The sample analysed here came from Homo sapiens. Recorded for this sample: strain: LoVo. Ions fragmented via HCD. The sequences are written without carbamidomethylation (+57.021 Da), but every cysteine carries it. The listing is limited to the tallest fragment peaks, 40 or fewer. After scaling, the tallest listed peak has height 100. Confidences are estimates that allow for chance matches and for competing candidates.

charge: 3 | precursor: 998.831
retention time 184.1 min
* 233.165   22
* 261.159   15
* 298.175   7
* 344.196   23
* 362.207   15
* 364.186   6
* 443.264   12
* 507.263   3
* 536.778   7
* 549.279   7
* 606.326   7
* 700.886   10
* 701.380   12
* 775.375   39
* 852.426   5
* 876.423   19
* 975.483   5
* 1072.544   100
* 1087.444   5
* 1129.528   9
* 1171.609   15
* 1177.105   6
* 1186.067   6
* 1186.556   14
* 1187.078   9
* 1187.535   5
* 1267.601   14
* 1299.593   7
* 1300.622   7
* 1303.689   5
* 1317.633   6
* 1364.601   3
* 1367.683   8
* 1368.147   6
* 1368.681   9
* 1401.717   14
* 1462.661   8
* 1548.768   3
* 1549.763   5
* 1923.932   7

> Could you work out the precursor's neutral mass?
2993.471 Da, which is the difference m/z − 1.00728 multiplied by 3.

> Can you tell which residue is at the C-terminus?
Arginine, written R.

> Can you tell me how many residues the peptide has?
25 residues in total.

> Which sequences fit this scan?
FLTVYLSNNEQHFTEVPVTPETICR
Est. probability: 99%

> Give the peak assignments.
233.165 a2, 261.159 b2, 298.175 internal-PVT, 344.196 b3-H2O, 362.207 b3, 364.186 internal-TVY, 443.264 b4-H2O, 536.778 y9 2+, 549.279 y4, 606.326 b5-H2O, 775.375 y6, 876.423 y7, 975.483 y8, 1072.544 y9, 1129.528 y19 2+, 1171.609 y10, 1186.067 y20 2+, 1267.601 y21 2+, 1548.768 y13, 1549.763 y13 iso1